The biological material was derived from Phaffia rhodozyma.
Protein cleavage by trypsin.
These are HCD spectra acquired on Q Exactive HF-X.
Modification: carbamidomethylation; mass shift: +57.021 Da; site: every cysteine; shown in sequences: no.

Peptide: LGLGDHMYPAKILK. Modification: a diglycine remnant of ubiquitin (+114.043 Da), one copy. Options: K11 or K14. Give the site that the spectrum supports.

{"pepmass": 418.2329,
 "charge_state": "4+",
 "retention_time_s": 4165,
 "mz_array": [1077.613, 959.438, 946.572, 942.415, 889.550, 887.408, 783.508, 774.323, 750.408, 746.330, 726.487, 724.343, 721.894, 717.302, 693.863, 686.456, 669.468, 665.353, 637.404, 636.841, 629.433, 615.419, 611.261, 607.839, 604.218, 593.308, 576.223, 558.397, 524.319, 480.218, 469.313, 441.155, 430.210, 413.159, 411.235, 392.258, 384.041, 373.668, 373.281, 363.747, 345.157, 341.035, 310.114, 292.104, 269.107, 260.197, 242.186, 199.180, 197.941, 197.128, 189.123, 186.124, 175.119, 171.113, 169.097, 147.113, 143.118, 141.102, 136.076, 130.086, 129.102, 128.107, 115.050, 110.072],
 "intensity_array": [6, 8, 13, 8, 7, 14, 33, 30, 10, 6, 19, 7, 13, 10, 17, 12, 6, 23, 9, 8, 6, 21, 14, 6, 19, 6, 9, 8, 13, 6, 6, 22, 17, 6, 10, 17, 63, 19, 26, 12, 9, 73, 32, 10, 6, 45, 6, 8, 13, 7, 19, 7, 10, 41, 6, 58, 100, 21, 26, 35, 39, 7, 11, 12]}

The signal assigned to y1 at 147.113, y2 at 260.197 and y3 at 373.281 is compatible with K11 and not with K14. Modified at K11: LGLGDHMYPAK(gg)ILK.

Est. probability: 99%
Matched peaks: y1 = 147.113, y2 = 260.197, y3 = 373.281, y4 = 615.419, y5 = 686.456, y6 = 783.508, y6 2+ = 392.258, y7 = 946.572, y8 = 1077.613, y9 2+ = 607.839, y10 2+ = 665.353, y11 2+ = 693.863, y12 2+ = 750.408, b2 = 171.113, b6 = 593.308, b7 = 724.343, b8 = 887.408, y1-H2O = 129.102, y1-NH3 = 130.086, y2-H2O = 242.186, a2 = 143.118, internal PA-CO = 141.102, internal PA = 169.097, internal HM = 269.107, internal GDH = 310.114, internal PAK(gg) = 411.235, internal GDHM = 441.155, internal K(gg)IL = 469.313, internal PAK(gg)I = 524.319, internal PAK(gg)IL = 637.404, immonium H = 110.072, immonium Y = 136.076